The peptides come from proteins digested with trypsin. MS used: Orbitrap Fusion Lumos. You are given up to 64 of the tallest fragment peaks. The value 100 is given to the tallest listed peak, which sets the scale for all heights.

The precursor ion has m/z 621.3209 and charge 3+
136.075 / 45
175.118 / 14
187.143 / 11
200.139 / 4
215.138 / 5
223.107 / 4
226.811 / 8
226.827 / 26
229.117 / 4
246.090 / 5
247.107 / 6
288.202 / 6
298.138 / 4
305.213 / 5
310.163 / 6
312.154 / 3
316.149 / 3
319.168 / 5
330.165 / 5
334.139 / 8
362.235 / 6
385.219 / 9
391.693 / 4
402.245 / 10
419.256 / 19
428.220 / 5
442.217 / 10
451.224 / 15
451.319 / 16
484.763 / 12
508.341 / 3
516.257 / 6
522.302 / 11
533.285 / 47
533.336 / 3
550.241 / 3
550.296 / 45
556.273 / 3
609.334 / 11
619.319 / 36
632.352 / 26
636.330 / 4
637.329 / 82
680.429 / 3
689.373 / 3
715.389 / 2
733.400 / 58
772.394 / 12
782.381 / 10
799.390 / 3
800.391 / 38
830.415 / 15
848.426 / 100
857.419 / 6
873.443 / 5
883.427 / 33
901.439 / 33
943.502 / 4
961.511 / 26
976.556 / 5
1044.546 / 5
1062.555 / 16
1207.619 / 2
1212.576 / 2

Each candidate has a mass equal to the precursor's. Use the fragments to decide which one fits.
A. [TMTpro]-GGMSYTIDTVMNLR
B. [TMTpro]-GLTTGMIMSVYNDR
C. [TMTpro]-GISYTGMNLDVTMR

Option A: [TMTpro]-GGMSYTIDTVMNLR.

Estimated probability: 0.99
Explained peaks: 175.118: y1, 288.202: y2, 402.245: y3, 533.285: y4, 632.352: y5, 733.400: y6, 848.426: y7, 961.511: y8, 1062.555: y9, 362.235: b1, 419.256: b2, 550.296: b3, 637.329: b4, 800.391: b5, 901.439: b6, 385.219: y3-NH3, 516.257: y4-NH3, 715.389: y6-H2O, 830.415: y7-H2O, 943.502: y8-H2O, 1044.546: y9-H2O, 1207.619: y10-H2O, 619.319: b4-H2O, 782.381: b5-H2O, 883.427: b6-H2O, 1212.576: b9-H2O, 522.302: a3, 609.334: a4, 772.394: a5, 873.443: a6, 187.143: TI-CO internal, 215.138: TI internal, 229.117: ID internal, 246.090: MN internal, 298.138: DTV-H2O internal, 312.154: TID-H2O internal, 316.149: DTV internal, 330.165: TID internal, 136.075: imm. Y, 305.213: intact tag